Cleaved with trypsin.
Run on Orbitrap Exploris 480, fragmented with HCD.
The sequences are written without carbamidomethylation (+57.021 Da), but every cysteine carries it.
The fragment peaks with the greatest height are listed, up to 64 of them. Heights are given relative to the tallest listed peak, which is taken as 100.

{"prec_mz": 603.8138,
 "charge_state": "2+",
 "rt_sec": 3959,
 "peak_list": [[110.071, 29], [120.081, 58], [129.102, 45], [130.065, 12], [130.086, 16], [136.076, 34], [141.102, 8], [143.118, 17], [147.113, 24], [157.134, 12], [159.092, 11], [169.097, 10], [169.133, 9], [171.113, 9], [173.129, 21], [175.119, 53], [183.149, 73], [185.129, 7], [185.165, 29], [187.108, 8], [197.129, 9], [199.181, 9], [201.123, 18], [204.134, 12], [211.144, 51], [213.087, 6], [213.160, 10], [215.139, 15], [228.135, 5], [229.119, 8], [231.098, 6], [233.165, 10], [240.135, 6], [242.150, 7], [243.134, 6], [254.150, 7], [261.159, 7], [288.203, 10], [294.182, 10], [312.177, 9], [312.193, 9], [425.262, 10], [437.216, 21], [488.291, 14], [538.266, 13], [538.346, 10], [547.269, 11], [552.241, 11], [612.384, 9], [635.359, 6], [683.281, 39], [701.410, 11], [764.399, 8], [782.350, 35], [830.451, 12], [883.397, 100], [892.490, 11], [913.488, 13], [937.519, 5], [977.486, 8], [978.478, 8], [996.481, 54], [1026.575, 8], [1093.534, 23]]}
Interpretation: IPLTVMDFDR - 0.99
Elemental formula: C54H87N13O16S | Share of listed intensity explained: 55% | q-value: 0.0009
What each peak is:
175.119,y1
437.216,y3
552.241,y4
683.281,y5
782.350,y6
883.397,y7
996.481,y8
1093.534,y9
547.269,y9^2
211.144,b2
978.478,y8-H2O
538.266,y9-H2O^2
183.149,a2
173.129,int TV-CO
197.129,int LT-H2O
201.123,int TV
215.139,int LT
294.182,int PLT-H2O
312.193,int PLT
120.081,immonium F